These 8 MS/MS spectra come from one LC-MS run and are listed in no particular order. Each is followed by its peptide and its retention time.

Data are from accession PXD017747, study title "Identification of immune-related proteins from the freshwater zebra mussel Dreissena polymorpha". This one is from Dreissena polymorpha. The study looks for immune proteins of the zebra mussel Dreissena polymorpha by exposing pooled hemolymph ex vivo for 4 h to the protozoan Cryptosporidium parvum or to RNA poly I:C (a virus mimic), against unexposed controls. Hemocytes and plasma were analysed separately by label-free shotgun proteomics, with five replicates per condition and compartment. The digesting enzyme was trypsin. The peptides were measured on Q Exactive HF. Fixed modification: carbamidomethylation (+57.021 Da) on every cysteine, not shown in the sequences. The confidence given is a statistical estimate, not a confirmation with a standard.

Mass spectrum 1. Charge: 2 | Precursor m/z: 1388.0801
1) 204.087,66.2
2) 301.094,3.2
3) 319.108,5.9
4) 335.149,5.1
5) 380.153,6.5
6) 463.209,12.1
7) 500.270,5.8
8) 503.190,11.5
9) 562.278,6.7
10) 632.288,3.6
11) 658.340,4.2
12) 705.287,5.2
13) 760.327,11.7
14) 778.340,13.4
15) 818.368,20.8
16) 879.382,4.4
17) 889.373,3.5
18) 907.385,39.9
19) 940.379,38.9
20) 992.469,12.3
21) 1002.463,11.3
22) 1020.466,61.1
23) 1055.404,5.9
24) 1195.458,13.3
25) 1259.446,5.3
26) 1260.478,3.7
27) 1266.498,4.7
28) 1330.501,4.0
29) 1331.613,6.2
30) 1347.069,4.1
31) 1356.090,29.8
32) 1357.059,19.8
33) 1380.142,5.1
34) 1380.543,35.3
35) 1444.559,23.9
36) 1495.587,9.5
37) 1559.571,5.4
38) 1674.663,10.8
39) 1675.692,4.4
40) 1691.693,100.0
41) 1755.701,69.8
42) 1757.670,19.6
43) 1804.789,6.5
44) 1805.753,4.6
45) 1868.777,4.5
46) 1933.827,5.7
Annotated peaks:
y2 +CR 335.15
y3 +Q 463.21
y4 +V 562.28
y7 +CSM 940.38
y8 +D 1055.40
y11 +AGM[Oxidation] 1330.50
y12 +N 1444.56
y13 +D 1559.57
y15 +PV 1755.70
y16 +I 1868.78
b7 778.34
b8 +E 907.39
b9 +I 1020.47
b12 +PVD 1331.61
y10-CH4SO 1195.46
y11-CH4SO 1266.50
y12-CH4SO 1380.54
y15-CH4SO 1691.69
y16-CH4SO 1804.79
y17-CH4SO 1933.83
b5-H2O 503.19
b7-H2O 760.33
b8-H2O 889.37
b9-H2O 1002.46
a9 992.47
internal TCG 319.11
internal KEEI 500.27
Proposed peptides: {"TTCGTKEEIPVDNAGM[Oxidation]DCSMVQCR": "99%"}
RT (min): 41.8

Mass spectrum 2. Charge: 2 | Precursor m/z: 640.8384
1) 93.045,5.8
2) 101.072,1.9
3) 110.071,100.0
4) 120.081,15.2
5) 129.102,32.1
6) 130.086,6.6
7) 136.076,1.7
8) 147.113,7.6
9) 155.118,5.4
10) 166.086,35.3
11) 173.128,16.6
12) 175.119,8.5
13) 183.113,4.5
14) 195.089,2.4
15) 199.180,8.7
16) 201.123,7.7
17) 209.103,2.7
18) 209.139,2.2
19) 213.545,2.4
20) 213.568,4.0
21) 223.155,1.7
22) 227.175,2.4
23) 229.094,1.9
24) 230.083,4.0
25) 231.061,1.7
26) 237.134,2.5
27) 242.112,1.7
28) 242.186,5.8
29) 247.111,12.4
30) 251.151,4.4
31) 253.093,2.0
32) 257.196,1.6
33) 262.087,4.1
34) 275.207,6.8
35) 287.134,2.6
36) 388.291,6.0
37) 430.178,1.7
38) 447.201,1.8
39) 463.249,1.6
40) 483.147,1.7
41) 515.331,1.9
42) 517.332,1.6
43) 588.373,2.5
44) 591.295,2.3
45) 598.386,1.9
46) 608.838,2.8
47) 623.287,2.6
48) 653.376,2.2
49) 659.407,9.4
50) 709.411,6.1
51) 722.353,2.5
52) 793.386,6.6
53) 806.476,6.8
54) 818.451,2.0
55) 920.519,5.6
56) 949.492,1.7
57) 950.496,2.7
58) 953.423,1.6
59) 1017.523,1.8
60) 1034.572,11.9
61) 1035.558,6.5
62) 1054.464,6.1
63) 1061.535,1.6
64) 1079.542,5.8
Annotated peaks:
y1 +K 147.11
y2 +K 275.21
y3 +L 388.29
y4 +E 517.33
y5 +A 588.37
y6 +A 659.41
y7 +F 806.48
y8 +N 920.52
y9 +N 1034.57
b2 +VM[Oxidation] 247.11
y1-H2O 129.10
y1-NH3 130.09
y2-H2O 257.20
b2-CH4SO 183.11
parent-CH4SO²⁺ 608.84
internal NNFA 447.20
Imm-F 120.08
Proposed peptides: {"VM[Oxidation]NNFAAELKK": "99%"}
Probable co-eluting peptide: LITCAVCSQTK, 2+, precursor 640.82. Ions: b2 227.18, y4 463.25, y6 722.35, y7 793.39, y8 953.42, y9 1054.46
RT (min): 33.2

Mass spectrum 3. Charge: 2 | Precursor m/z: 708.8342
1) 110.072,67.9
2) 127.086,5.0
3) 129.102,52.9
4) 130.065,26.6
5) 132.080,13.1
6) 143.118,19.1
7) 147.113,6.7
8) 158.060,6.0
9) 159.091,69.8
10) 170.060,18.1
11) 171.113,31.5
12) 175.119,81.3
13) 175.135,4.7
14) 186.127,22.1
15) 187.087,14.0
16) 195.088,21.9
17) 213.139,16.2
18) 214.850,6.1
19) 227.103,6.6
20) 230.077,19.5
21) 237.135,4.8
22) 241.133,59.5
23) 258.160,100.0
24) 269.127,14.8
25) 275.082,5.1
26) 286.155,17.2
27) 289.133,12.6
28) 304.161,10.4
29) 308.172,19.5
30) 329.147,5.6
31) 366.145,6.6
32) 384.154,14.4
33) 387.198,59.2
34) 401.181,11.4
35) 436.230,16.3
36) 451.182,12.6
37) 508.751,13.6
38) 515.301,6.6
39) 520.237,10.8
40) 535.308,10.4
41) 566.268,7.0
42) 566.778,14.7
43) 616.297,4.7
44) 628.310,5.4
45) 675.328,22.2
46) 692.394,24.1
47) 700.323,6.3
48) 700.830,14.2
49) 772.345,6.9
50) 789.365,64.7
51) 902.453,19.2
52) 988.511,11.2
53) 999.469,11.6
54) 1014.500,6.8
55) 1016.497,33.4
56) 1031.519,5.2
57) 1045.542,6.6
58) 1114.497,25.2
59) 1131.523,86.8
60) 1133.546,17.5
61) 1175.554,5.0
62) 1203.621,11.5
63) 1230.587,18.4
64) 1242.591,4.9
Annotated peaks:
y1 +R 175.12
y3 +PD 387.20
y4 +K 515.30
y5 +C 675.33
y6 +N 789.37
y7 +I 902.45
y8 +N 1016.50
y8²⁺ 508.75
y9 +D 1131.52
y9²⁺ 566.27
y10 +V 1230.59
b2 +WV 286.16
b3 +D 401.18
b5 +NI 628.31
y6-NH3 772.35
y8-NH3 999.47
y9-NH3 1114.50
a2 258.16
parent-NH3²⁺ 700.32
internal DN 230.08
internal NC 275.08
internal CK 289.13
internal VDN 329.15
Imm-W 159.09
Proposed peptides: {"WVDNINCKPDR": "90%"}
RT (min): 32.0

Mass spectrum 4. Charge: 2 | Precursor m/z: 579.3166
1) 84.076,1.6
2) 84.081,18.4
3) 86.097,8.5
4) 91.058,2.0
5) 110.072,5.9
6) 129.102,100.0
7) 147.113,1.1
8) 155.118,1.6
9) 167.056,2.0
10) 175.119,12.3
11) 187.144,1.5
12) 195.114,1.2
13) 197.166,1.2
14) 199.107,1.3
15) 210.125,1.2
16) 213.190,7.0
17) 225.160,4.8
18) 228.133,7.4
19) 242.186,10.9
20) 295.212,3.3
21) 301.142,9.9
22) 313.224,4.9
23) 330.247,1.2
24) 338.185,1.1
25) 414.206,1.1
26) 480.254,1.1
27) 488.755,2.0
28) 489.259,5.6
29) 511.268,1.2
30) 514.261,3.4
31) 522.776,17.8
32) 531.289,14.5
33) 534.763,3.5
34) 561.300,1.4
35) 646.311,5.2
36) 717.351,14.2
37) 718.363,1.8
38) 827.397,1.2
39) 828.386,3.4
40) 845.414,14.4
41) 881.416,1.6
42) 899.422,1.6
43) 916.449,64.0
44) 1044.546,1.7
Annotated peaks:
y1 +R 175.12
y4 +NLE 531.29
y5 +D 646.31
y6 +A 717.35
y7 +Q 845.41
y8 +A 916.45
y9 +K 1044.55
y9²⁺ 522.78
b2 +LK 242.19
b3 +A 313.22
y4-NH3 514.26
y7-H2O 827.40
y7-NH3 828.39
y7-H2O²⁺ 414.21
y8-NH3 899.42
b2-NH3 225.16
b3-H2O 295.21
internal NL 228.13
Imm-K-NH3 84.08
Imm-L/I 86.10
Proposed peptides: {"LKAQADNLER": "99%"}
RT (min): 19.0

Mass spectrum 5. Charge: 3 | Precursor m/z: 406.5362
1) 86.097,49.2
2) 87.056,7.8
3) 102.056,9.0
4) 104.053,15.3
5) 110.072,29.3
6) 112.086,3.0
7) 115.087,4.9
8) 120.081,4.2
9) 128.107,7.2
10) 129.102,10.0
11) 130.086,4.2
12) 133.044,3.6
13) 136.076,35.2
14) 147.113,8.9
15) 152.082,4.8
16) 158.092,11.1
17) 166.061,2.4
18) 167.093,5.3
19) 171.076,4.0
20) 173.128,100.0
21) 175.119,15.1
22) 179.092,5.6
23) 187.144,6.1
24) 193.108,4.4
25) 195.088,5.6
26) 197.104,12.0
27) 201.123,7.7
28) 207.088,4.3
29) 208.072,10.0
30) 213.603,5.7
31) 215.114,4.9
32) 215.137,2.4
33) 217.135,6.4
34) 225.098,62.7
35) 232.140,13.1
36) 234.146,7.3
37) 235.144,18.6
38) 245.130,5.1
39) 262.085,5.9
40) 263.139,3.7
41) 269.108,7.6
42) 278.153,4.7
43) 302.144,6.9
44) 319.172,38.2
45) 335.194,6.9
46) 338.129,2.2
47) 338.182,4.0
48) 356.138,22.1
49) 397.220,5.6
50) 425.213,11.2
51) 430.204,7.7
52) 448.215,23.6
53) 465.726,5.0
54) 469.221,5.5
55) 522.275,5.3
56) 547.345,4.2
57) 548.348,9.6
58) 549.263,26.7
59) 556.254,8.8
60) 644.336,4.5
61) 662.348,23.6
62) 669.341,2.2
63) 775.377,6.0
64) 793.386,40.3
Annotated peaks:
y1 +R 175.12
y2 +G 232.14
y3 +S 319.17
y4 +E 448.22
y5 +T 549.26
y6 +L 662.35
y7 +M 793.39
y8²⁺ +H 465.73
b2 +SL 201.12
b4 +SH 425.21
b5 +M 556.25
b6 +L 669.34
y1-NH3 158.09
y2-NH3 215.11
y3-NH3 302.14
y4-H2O 430.20
y6-H2O 644.34
y7-H2O 775.38
a2 173.13
a4 397.22
internal LT-CO 187.14
internal SH-CO 197.10
internal SH-H2O 207.09
internal LT 215.14
internal ML-CO 217.14
internal SH 225.10
internal ML 245.13
internal HM 269.11
internal SHM-H2O 338.13
internal LSH 338.18
internal SHM 356.14
internal LSHM 469.22
Imm-L/I 86.10
Imm-E 102.06
Imm-M 104.05
Imm-H 110.07
Imm-R-NH3 112.09
Proposed peptides: {"SLSHMLTESGR": "99%"}
RT (min): 32.5

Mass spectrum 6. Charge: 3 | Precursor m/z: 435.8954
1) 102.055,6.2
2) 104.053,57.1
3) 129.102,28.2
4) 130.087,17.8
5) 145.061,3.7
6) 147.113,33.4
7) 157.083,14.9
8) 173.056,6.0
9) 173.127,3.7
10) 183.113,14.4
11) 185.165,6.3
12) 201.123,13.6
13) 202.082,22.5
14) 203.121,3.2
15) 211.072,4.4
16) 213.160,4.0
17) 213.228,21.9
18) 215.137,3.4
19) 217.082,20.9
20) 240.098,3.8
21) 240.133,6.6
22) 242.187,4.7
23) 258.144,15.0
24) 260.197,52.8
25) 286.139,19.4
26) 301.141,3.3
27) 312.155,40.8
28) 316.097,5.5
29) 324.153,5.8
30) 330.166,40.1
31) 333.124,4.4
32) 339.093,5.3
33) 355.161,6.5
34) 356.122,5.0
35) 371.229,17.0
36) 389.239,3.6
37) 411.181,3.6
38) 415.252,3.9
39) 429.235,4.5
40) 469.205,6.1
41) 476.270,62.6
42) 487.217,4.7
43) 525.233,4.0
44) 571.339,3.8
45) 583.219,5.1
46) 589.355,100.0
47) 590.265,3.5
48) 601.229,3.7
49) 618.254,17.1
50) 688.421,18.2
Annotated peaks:
y1 +K 147.11
y2 +I 260.20
y3 +E 389.24
y4 +S 476.27
y5 +I 589.36
y6 +V 688.42
b2 +DG 173.06
b3 +I 286.14
b5 +SN 487.22
b6 +M 618.25
y1-H2O 129.10
y1-NH3 130.09
y2-H2O 242.19
y3-H2O 371.23
y5-H2O 571.34
b4-H2O 355.16
b5-H2O 469.21
b6-NH3 601.23
a2 145.06
a3 258.14
internal IS-CO 173.13
internal IS-H2O 183.11
internal VI-CO 185.17
internal IS 201.12
internal SN 202.08
internal VI 213.16
internal SE 217.08
internal ISE-H2O 312.16
internal ISE 330.17
internal SNM 333.12
internal VISE 429.24
Imm-E 102.06
Imm-M 104.05
Proposed peptides: {"DGISNMVISEIK": "99%"}
RT (min): 74.1

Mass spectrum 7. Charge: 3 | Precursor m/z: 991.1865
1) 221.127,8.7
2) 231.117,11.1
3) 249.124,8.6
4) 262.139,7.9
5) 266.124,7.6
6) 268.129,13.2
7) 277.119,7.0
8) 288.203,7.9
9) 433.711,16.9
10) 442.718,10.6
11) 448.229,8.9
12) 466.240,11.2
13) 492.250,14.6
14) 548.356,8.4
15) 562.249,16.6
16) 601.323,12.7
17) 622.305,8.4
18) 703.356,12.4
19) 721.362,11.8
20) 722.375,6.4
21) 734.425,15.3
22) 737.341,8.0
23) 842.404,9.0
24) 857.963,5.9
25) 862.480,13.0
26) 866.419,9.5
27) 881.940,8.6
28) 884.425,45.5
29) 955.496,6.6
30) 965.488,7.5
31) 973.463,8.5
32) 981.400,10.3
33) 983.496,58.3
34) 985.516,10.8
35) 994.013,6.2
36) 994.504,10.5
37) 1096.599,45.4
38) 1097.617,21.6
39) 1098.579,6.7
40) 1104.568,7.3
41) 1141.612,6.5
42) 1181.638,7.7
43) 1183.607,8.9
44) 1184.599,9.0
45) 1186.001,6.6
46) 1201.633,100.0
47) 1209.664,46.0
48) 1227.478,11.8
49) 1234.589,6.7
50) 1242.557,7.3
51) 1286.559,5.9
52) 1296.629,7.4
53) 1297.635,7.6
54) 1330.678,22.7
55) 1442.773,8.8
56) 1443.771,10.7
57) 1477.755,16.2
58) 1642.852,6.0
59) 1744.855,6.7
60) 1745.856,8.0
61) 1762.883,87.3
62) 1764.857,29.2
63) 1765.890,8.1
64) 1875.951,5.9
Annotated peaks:
y2 +LR 288.20
y4 +FL 548.36
y6 +GE 734.43
y7 +Q 862.48
y9 +NQ 1104.57
y10 +P 1201.63
y10²⁺ 601.32
y11 +E 1330.68
y12 +F 1477.76
y15 +PST 1762.88
y15²⁺ 881.94
y16 +I 1875.95
b2 +HQ 266.12
b4 +LS 466.24
b7 +PGT 721.36
b8 +Y 884.43
b8²⁺ 442.72
b9 +V 983.50
b9²⁺ 492.25
b10 +I 1096.60
b11 +I 1209.66
y10-H2O 1183.61
y10-NH3 1184.60
y15-H2O 1744.86
y15-NH3 1745.86
b4-H2O 448.23
b7-H2O 703.36
b8-H2O 866.42
b8-H2O²⁺ 433.71
b9-H2O 965.49
a9 955.50
parent-NH3³⁺ 985.52
internal TF-CO 221.13
internal TF 249.12
internal FE 277.12
internal PSTFE 562.25
Proposed peptides: {"HQLSPGTYVIIPSTFEPNQQGEFLLR": "99%"}
RT (min): 78.5

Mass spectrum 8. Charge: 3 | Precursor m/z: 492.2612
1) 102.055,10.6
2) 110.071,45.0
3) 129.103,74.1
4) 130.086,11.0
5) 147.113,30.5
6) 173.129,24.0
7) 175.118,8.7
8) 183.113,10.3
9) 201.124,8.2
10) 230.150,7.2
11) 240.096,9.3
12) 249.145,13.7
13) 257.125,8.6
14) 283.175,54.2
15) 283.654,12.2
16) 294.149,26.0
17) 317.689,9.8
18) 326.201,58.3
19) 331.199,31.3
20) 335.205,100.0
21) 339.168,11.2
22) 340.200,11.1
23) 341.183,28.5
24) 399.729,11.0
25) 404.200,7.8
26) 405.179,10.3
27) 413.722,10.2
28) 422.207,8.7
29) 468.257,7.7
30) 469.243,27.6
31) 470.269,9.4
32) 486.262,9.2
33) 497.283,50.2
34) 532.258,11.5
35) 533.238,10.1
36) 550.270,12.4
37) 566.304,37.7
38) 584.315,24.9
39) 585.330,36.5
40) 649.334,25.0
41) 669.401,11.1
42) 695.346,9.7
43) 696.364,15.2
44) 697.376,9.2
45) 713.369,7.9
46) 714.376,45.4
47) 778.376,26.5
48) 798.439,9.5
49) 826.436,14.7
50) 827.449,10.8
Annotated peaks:
y1 +K 147.11
y2 +M[Oxidation] 294.15
y3 +Q 422.21
y4 +Q 550.27
y5 +V 649.33
y6 +E 778.38
b4 497.28
b4²⁺ 249.15
b5 +S 584.32
b7 +IE 826.44
b7²⁺ 413.72
y1-H2O 129.10
y1-NH3 130.09
y2-CH4SO 230.15
y3-NH3 405.18
y4-H2O 532.26
y4-NH3 533.24
y6-CH4SO 714.38
b5-H2O 566.30
b5-H2O²⁺ 283.65
b6-H2O²⁺ 340.20
parent-H2O³⁺ 486.26
internal KPD 341.18
Imm-E 102.06
Proposed peptides: {"RKPDSIEVQQM[Oxidation]K": "99%"}
RT (min): 14.2